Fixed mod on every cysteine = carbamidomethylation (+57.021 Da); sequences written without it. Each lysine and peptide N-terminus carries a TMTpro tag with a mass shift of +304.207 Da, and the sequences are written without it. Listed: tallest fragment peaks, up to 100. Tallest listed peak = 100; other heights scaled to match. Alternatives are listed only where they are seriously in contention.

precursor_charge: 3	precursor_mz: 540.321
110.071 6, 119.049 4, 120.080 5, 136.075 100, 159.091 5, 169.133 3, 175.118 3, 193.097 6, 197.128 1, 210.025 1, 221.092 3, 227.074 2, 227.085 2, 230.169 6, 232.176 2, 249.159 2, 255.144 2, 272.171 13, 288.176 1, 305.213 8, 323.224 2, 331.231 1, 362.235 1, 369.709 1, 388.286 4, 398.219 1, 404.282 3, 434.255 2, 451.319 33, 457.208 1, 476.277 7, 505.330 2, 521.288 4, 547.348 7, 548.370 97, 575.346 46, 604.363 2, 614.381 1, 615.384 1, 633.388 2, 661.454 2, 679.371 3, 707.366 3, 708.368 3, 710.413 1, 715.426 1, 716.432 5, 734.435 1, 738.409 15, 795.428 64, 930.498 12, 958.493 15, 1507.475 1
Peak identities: {"136.08": "immonium Y", "548.37": "y2", "795.43": "b6", "575.35": "b4", "451.32": "y1", "738.41": "b5", "958.49": "b7", "930.50": "a7", "305.21": "cleaved tag", "547.35": "a4", "476.28": "b3", "193.10": "internal-YG-CO", "221.09": "internal-YG", "661.45": "y3", "710.41": "a5", "362.24": "b1", "331.23": "y3++"}
Candidate peptides: {"GGGVYGYLPK": 0.99}
PTMs: only the fixed ones
Molecular formula: C64[13C]14H121N13[15N]4O19
Monoisotopic mass: 1617.9376 Da
Cleavages seen: 8 of 9
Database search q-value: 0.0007
Measured neutral mass: 1617.941 Da
Order taken from the database: none

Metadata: Protease for the digest: trypsin. Measurements were performed with Orbitrap Exploris 480 as the instrument. Charge deconvolution was applied to those fragments whose charge was readable.